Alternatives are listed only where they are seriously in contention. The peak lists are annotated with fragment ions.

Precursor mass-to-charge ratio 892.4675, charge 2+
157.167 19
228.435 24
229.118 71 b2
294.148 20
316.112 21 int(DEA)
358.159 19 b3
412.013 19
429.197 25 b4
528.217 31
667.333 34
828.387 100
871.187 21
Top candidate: IDEALKTKEHEIMQV [60%]; alternatively other [40%]
Neutral mass: 1782.920 Da

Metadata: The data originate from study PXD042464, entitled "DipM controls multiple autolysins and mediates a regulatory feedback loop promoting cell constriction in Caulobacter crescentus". The sample is from Caulobacter vibrioides. Sample details: strain: NA1000 derivative; material: cells; extract: anti-FLAG co-immunoprecipitation after formaldehyde crosslinking. Enzyme: trypsin. Which instrument and fragmentation? Q Exactive Plus and HCD.